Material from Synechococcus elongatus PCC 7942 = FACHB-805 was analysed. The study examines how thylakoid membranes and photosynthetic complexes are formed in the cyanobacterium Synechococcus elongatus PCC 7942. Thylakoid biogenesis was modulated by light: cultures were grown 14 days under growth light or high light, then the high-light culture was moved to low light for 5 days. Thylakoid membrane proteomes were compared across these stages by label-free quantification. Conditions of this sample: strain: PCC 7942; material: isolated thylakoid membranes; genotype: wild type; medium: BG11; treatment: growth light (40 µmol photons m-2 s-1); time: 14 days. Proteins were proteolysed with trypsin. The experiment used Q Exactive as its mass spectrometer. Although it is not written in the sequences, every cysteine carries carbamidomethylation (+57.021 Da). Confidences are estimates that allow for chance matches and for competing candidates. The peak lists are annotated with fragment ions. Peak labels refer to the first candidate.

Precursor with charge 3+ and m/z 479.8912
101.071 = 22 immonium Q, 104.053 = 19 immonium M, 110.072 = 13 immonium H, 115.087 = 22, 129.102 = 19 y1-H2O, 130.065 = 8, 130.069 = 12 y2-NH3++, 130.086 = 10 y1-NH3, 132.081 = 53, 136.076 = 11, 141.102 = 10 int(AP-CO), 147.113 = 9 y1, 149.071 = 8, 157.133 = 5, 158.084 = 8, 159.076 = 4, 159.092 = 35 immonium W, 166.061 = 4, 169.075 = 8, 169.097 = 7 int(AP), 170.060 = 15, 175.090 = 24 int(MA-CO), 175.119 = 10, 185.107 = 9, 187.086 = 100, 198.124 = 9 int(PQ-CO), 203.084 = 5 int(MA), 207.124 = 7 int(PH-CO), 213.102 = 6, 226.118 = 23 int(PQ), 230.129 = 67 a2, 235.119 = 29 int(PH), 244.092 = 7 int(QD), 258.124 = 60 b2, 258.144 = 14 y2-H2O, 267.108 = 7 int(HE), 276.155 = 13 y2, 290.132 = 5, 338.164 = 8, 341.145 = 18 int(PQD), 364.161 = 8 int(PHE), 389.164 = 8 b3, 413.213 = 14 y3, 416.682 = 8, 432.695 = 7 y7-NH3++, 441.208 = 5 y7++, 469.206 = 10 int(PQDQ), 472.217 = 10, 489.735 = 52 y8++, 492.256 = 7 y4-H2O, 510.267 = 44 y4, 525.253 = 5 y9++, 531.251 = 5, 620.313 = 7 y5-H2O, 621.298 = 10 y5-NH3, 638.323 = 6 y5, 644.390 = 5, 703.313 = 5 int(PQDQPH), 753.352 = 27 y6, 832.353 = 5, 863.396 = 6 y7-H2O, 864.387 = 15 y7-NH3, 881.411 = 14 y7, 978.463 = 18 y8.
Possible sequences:
1) AWMAPQDQPHEK | very strong, 99%
Mods: none
Calculated mass: 1436.6507 Da
Intensity explained: 69%
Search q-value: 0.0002
Observed mass: 1436.652 Da